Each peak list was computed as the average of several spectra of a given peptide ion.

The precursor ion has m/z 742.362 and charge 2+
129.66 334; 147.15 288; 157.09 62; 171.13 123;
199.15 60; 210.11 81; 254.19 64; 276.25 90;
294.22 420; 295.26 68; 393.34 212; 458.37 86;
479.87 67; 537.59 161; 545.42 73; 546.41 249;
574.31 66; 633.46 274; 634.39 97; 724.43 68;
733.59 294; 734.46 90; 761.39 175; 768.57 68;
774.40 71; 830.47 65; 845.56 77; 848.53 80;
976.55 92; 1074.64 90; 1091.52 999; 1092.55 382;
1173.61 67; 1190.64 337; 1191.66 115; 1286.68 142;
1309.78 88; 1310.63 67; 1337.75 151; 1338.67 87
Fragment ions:
147.15,y1 +K
294.22,y2 +F
393.34,y3 +V
254.19,b2 +RP
633.46,b5 +YTD
761.39,b6 +Q
848.53,b7 +S
976.55,b8 +Q
1091.52,b9 +D
546.41,b9²⁺
1190.64,b10 +V
1337.75,b11 +F
276.25,y2-H2O
830.47,b7-H2O
479.87,b8-H2O²⁺
1074.64,b9-NH3
1173.61,b10-NH3
1309.78,y11-H2O or a11
733.59,precursor-H2O²⁺
634.39,b5 iso1
1092.55,b9 iso1
1191.66,b10 iso1
1338.67,b11 iso1
Peptide matches:
1. RPYTDQSQDVFK (prob. 0.99)
Mods: none | Theoretical neutral mass: 1482.7103 Da | Cleavages seen: 8 of 11

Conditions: The sample was obtained from Zea mays. The data were collected using HCD fragmentation. Fragment m/z values are accurate only to about 0.5.